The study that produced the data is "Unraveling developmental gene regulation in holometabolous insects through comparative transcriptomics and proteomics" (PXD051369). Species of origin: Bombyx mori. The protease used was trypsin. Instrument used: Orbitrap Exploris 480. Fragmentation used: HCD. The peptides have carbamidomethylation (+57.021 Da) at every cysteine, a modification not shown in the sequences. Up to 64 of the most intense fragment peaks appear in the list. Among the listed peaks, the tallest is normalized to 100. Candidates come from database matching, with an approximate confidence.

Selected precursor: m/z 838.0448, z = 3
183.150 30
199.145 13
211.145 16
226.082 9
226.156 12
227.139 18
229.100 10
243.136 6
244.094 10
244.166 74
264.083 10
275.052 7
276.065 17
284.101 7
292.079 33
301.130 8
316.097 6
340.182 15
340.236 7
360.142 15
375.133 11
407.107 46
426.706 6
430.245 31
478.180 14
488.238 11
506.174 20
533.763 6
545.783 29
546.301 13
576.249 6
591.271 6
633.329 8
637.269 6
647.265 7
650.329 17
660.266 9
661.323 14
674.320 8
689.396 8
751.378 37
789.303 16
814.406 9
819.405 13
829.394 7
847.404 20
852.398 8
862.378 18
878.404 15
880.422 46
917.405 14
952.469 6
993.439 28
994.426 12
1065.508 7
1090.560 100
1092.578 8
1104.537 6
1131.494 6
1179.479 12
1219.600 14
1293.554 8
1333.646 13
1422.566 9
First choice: MCDVKPMMWNEPLETGYWPK
How sure: 0.99
Competing matches: -
Mods: only the fixed ones
Elemental formula: C113H166N26O31S4
Monoisotopic mass: 2511.1095 Da
Share of listed intensity explained: 70%
Cleavages seen: 11 of 19
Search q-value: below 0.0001
Neutral mass: 2511.113 Da
Residues the ladder does not order: M1-C2, K5-W9, P12-L13, G16-Y17, P19-K20
Fragment matches: 183.150 -> int(PL-CO), 211.145 -> int(PL), 226.082 -> int(NE-H2O), 226.156 -> y2-H2O, 227.139 -> y2-NH3, 229.100 -> int(PM), 243.136 -> int(LE), 244.094 -> int(NE), 244.166 -> y2, 264.083 -> a2, 276.065 -> int(CD), 292.079 -> b2, 301.130 -> int(WN), 360.142 -> int(PMM), 375.133 -> int(CDV), 407.107 -> b3, 430.245 -> y3, 478.180 -> a4, 488.238 -> int(KPMM), 506.174 -> b4, 545.783 -> y9^2, 647.265 -> b10^2, 650.329 -> y5, 660.266 -> int(PMMWN), 661.323 -> int(PLETGY), 751.378 -> y6, 789.303 -> int(PMMWNE), 880.422 -> y7, 1090.560 -> y9, 1179.479 -> b9, 1219.600 -> y10, 1333.646 -> y11, 1422.566 -> b11